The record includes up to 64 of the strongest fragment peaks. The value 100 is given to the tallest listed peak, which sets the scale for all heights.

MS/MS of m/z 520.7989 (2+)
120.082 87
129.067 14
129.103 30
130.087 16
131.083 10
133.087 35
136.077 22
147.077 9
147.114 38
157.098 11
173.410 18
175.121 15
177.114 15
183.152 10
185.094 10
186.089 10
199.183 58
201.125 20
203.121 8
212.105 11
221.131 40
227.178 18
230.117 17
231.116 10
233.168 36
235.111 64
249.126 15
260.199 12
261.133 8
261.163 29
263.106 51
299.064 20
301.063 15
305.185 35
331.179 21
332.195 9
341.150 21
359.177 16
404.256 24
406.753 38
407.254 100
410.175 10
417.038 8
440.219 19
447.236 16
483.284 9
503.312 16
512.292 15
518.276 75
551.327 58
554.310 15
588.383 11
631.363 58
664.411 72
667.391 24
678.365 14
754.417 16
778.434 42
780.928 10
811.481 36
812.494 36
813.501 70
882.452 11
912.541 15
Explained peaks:
| m/z | ion |
|---|---|
| 120.082 | Imm-F |
| 664.411 | y6 |
| 551.327 | y5 |
| 147.114 | y1 |
| 811.481 | y7 |
| 305.185 | y3 |
| 129.103 | y1-H2O |
| 404.256 | y4 |
| 230.117 | b3 |
| 130.087 | y1-NH3 |
| 359.177 | b4-H2O |
| 512.292 | precursor-NH3^2 |
| 912.541 | y8 |
| 129.067 | b2 |
| 212.105 | b3-H2O |
| 483.284 | y9-H2O^2 |
Proposed peptide: GATFIFVGTK - confident, 99%
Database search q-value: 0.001 | Neutral mass: 1039.583 Da | Residues whose order the peaks leave open: G1-A2, G8-T9

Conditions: enzyme=trypsin. The spectra come from Orbitrap Fusion, and fragmentation was by HCD.